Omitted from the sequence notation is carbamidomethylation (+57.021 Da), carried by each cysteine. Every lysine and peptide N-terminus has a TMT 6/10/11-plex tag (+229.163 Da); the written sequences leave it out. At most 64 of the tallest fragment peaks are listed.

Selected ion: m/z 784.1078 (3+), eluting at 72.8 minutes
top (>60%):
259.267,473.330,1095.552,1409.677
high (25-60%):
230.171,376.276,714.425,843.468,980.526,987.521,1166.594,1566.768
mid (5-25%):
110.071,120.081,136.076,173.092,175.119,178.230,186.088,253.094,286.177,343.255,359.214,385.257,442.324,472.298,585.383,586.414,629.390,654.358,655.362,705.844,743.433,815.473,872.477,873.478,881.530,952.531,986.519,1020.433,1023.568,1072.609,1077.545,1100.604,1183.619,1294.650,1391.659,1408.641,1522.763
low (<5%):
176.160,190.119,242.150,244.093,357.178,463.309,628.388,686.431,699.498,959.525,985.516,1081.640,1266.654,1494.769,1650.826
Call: ELLEEHN(+0.98)AQDIQIIPK selected as M+1
Match confidence: 90%
Monoisotopic mass: 2348.2993 Da; Intensity explained: 64%; Cleavages seen: 15 of 15; Source protein: Pyruvate kinase (pyk, P80885); Position in protein: 205-220; Organism: Bacillus subtilis; Measured neutral mass: 2349.302 Da (M+1 peak); Order not fixed by the main ion series: none
Matched peaks: immonium H 110.071; tag ion 230.171; internal IQ 242.150; internal QD 244.093; internal HN(+0.98) 253.094; internal QDI 357.178; b1 359.214; y1 376.276; b2 472.298; y2 473.330; b3 585.383; y3 586.414; a4 686.431; y4 699.498; b4 714.425; a5 815.473; b5 843.468; a6 952.531; b6 980.526; b15++ 987.521; b7-H2O 1077.545; b7 1095.552; b8 1166.594; a9 1266.654; b9 1294.650; b10-H2O 1391.659; b10 1409.677; a11 1494.769; b11 1522.763; b12 1650.826

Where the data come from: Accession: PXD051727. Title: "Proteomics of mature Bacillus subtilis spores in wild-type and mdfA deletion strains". In terms of species, the sample is from Bacillus subtilis PY79. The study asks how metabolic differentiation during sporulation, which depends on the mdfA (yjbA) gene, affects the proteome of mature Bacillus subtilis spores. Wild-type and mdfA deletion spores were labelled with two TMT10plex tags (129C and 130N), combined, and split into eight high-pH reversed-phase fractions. The proteins underwent trypsin digestion. Measurements were performed with Orbitrap Fusion as the instrument.